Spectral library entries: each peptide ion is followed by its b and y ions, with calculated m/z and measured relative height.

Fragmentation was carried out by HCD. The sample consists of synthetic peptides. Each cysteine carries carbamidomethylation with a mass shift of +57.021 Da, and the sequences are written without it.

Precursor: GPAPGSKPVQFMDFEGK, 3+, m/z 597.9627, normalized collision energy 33
<p m="147.113" h="19"/> (y1)
<p m="155.081" h="100"/> (b2)
<p m="204.134" h="29"/> (y2)
<p m="226.119" h="28"/> (b3)
<p m="323.171" h="2"/> (b4)
<p m="333.177" h="7"/> (y3)
<p m="380.193" h="1"/> (b5)
<p m="480.245" h="15"/> (y4)
<p m="595.272" h="12"/> (y5)
<p m="599.284" h="6"/> (y10^2+)
<p m="663.332" h="4"/> (y11^2+)
<p m="706.848" h="2"/> (y12^2+)
<p m="726.313" h="12"/> (y6)
<p m="735.358" h="6"/> (y13^2+)
<p m="783.885" h="38"/> (y14^2+)
<p m="819.403" h="6"/> (y15^2+)
<p m="873.381" h="16"/> (y7)
<p m="1001.440" h="7"/> (y8)
<p m="1100.508" h="5"/> (y9)
<p m="1197.561" h="57"/> (y10)
<p m="1325.656" h="3"/> (y11)

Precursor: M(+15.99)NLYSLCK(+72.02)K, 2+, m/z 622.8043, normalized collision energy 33
<p m="147.113" h="17"/> (y1)
<p m="262.086" h="100"/> (b2)
<p m="347.229" h="33"/> (y2)
<p m="375.170" h="60"/> (b3)
<p m="507.260" h="2"/> (y3)
<p m="538.233" h="2"/> (b4)
<p m="625.265" h="2"/> (b5)

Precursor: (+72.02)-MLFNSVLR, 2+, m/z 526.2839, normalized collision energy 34
<p m="175.119" h="19"/> (y1)
<p m="204.069" h="16"/> (b1)
<p m="288.203" h="7"/> (y2)
<p m="317.153" h="17"/> (b2)
<p m="387.271" h="7"/> (y3)
<p m="474.303" h="22"/> (y4)
<p m="588.346" h="65"/> (y5)
<p m="735.415" h="100"/> (y6)
<p m="848.499" h="30"/> (y7)